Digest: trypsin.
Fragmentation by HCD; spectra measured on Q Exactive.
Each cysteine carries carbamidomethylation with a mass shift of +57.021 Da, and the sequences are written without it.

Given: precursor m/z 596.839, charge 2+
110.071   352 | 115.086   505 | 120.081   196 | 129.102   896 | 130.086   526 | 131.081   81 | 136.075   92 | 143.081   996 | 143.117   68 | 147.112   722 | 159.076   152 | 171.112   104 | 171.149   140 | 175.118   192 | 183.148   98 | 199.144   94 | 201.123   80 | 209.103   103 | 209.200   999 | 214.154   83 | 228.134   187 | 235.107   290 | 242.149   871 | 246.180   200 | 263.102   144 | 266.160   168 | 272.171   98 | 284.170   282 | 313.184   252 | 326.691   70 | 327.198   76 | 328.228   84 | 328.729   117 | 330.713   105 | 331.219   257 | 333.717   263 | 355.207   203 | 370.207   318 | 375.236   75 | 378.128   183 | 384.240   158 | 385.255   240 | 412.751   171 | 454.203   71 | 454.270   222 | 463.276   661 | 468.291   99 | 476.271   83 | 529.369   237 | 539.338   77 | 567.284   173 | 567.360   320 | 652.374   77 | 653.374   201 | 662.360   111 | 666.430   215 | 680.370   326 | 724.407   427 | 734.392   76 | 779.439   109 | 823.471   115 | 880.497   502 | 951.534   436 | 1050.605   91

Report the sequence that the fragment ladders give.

Given a precursor m/z of 596.839 and a charge of 2+, the neutral mass equals 1191.663 Da.

y series, read from the C-terminus, beginning at water plus a proton (19.018):
y1 147.112: +128.094 = K
y2 284.170: +137.058 = H
y3 355.207: +71.037 = A
y4 468.291: +113.084 = L/I
y6 653.374: +185.083 = a gap, perhaps A + N, or G + Q
y7 724.407: +71.033 = A
y8 823.471: +99.064 = V
y9 880.497: +57.026 = G
y10 951.534: +71.037 = A
y11 1050.605: +99.071 = V
Whole peptide (MH+) minus the last y ion: 142.07 = perhaps A + A

b series | from N-terminus | start H+ (1.007):
b 143.081: +142.074 = perhaps A + A
b 242.149: +99.068 = V
b 313.184: +71.035 = A
b 370.207: +57.023 = G

Together the steps give (142.074 Da)VAGVA(185.083 Da)LAHK, with each open stretch written as its mass. Read L as L or I.

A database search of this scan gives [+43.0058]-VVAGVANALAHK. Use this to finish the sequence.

The gap of 142.074 is [+43.0058]-V, calculated 142.074.
The gap of 185.083 is NA, calculated 185.080.
The peptide's calculated mass is 1191.672 Da.

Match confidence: 90%
Fragment ions: imm. H (110.071), a1+ (115.086), y1-H2O+ (129.102), y1-NH3+ (130.086), b1+ (143.081), internal VA-CO (143.117), y1+ (147.112), internal VA (171.112), internal AH (209.103), a2+ (214.154), internal VAG (228.134), b2+ (242.149), y2-H2O+ (266.160), y2+ (284.170), b3+ (313.184), y3+ (355.207), b4+ (370.207), y4+ (468.291), y10++ (476.271), y6+ (653.374), y7+ (724.407), y8+ (823.471), y9+ (880.497), y10+ (951.534), y11+ (1050.605)